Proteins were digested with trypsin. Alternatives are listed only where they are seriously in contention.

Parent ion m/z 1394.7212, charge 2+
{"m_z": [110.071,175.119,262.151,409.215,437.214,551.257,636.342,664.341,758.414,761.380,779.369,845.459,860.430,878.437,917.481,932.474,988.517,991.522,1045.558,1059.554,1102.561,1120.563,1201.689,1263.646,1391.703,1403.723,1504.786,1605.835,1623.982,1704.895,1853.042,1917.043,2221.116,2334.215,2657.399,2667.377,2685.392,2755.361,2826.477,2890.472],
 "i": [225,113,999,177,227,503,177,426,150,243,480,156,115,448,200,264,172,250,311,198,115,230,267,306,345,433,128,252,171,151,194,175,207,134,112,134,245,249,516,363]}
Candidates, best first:
- ELGVLADGDTIVTIQGFAAGVGNSNTLR, probability 90%
PTMs: none
Elemental formula: C120H198N34O42
Theoretical neutral mass: 2787.4403 Da
Precursor error: -4.5 ppm
Backbone bonds with an ion: 9 of 27
Order not shown by the fragments: E1-I11, G16-F17, G20-L27
Peak identities:
  175.119 y1
  917.481 y9
  988.517 y10
  1059.554 y11
  1263.646 y13
  1391.703 y14
  1504.786 y15
  1605.835 y16
  1704.895 y17